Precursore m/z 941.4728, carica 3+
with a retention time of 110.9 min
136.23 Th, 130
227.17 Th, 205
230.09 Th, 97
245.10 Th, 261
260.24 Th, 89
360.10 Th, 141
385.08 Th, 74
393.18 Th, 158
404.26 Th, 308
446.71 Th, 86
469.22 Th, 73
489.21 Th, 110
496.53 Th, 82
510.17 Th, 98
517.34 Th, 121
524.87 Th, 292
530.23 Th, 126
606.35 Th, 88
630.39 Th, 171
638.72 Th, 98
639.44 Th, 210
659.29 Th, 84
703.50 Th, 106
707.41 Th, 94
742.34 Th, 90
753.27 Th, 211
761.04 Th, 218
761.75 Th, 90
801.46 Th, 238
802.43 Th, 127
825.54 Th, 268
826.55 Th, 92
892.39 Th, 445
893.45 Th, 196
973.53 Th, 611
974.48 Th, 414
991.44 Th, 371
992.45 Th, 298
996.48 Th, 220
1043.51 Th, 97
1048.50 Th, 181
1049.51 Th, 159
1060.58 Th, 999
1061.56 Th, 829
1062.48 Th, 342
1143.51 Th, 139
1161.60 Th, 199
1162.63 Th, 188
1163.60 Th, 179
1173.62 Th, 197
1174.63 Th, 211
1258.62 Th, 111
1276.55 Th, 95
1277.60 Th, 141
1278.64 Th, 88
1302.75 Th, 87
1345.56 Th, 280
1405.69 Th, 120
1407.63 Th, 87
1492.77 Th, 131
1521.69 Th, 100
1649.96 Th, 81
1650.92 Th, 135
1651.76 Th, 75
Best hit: (+26.02)-ISLEHTGQVGLDEDEISGDGNLLGSIK
Certainty: 0.75
Measured neutral mass: 2821.397 Da
Fragment matches: [(260.24, "y2"), (404.26, "y4"), (517.34, "y5"), (630.39, "y6"), (801.46, "y8"), (973.53, "y10"), (1060.58, "y11"), (1173.62, "y12"), (1302.75, "y13"), (227.17, "b2"), (469.22, "b4"), (606.35, "b5"), (707.41, "b6"), (892.39, "b8"), (446.71, "b8^2"), (991.44, "b9"), (496.53, "b9^2"), (1048.50, "b10"), (524.87, "b10^2"), (1161.60, "b11"), (1276.55, "b12"), (638.72, "b12^2"), (1405.69, "b13"), (703.50, "b13^2"), (761.04, "b14^2"), (825.54, "b15^2"), (1043.51, "y11-NH3"), (1143.51, "b11-H2O"), (1258.62, "b12-H2O"), (802.43, "y8+i"), (893.45, "b8+i"), (974.48, "y10+i"), (992.45, "b9+i"), (1061.56, "y11+i")]

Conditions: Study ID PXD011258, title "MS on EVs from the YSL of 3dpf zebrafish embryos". Organism(s): Danio rerio. The sample: material: extracellular vesicles. Digested with trypsin. Peptides were fragmented with HCD and the spectra were recorded on LTQ Orbitrap. Fragment m/z values are accurate only to about 0.5.